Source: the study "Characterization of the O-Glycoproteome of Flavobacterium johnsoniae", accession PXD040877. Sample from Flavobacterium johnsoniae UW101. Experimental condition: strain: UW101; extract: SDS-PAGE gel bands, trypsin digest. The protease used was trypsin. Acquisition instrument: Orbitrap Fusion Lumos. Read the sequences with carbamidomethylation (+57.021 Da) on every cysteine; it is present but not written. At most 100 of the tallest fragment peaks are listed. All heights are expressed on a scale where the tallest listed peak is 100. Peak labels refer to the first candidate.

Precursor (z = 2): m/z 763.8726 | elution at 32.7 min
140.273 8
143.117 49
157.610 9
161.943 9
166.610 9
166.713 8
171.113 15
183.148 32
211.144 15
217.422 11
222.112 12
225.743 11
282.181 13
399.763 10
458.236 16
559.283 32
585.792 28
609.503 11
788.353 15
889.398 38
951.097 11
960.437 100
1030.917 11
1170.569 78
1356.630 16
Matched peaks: 143.117 [a2], 171.113 [b2], 183.148 [int. PI-28], 211.144 [int. PI], 282.181 [int. PIA], 458.236 [y4], 559.283 [y5], 585.792 [y11^2], 788.353 [y7], 889.398 [y8], 960.437 [y9], 1170.569 [y11], 1356.630 [y13]
Likeliest peptide: GIADPIATNDTPEGR (prob. 0.99)
Mods: none | Chemical formula: C63H103N19O25 | Intensity explained: 79% | Bond coverage: 7 of 14 | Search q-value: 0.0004 | Protein match: OmpA/MotB domain protein (Fjoh_0258, A5FNC8) | Organism: Flavobacterium johnsoniae | Measured neutral mass: 1525.731 Da | Termini: one end was not made by the enzyme | Stretches of unproven order: G1-I2, A3-D4, P5-I6, N9-D10, P12-R15